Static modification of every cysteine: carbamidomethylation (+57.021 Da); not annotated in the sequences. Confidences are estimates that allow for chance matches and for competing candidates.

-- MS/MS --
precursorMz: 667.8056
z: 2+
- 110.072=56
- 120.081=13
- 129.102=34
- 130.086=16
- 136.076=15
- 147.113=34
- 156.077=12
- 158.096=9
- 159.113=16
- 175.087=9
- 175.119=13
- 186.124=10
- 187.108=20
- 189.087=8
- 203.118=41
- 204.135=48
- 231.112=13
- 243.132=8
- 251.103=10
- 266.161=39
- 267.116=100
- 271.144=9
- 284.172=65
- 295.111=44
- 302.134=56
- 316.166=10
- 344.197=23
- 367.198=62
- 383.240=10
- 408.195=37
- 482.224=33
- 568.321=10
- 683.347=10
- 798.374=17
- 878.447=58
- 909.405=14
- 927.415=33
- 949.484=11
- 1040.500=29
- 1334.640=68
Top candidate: M[+15.9949]FLEDDNAVHK
How sure: confident
Formula: C57H87N15O20S | Explained intensity: 54%
Interpreted peaks:
110.072 Imm-H
120.081 Imm-F
129.102 y(1)-H2O
130.086 y(1)-NH3
147.113 y(1)
231.112 b(2)-CH4SO
243.132 internal LE
266.161 y(2)-H2O
267.116 a(2)
284.172 y(2)
295.111 b(2)
344.197 b(3)-CH4SO
383.240 y(3)
408.195 b(3)
568.321 y(5)
683.347 y(6)
798.374 y(7)
909.405 y(8)-H2O
927.415 y(8)
1040.500 y(9)

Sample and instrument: The study's record names Spodoptera frugiperda and Trichoplusia ni. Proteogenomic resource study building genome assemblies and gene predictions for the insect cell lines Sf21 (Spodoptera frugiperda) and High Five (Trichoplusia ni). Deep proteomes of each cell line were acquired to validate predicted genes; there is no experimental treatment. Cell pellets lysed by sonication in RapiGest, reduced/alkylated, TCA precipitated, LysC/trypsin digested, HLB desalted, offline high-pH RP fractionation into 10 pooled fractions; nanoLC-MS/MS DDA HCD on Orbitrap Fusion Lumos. Sample conditions: strain: Sf21; material: cells; extract: tryptic peptides, high pH reversed-phase prefractionated; method: MaxQuant Andromeda peak list, HCD FTMS. The protein sample was treated with trypsin for digestion. Peaks come from MaxQuant's processed lists, in which most multiply charged fragments are given as 1+.